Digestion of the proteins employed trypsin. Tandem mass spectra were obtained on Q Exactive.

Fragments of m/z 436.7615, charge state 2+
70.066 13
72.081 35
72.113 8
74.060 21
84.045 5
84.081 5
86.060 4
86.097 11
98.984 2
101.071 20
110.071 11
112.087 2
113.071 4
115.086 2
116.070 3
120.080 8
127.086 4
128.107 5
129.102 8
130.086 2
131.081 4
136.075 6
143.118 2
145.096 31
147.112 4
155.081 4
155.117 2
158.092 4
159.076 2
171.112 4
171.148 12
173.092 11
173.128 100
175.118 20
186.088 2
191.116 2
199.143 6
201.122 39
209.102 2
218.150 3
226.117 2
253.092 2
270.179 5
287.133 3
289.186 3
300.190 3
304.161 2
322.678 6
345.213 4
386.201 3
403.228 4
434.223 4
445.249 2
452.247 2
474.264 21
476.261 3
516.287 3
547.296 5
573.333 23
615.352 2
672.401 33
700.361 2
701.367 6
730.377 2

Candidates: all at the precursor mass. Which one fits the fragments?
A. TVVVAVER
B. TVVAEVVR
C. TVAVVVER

Answer: A (TVVVAVER). b and y ions matched in the spectrum: 8 for A, 5 for B and 5 for C.

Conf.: very high, 99%
Peak identities: 72.081 = imm. V, 74.060 = a(1), 84.045 = imm. E-H2O, 112.087 = imm. R-NH3, 143.118 = int VA-CO, 158.092 = y(1)-NH3, 171.112 = int VA, 171.148 = int VV-CO, 173.128 = a(2), 175.118 = y(1), 199.143 = int VV, 201.122 = b(2), 270.179 = int VVA, 287.133 = y(2)-NH3, 300.190 = b(3), 304.161 = y(2), 386.201 = y(3)-NH3, 403.228 = y(3), 474.264 = y(4), 573.333 = y(5), 672.401 = y(6)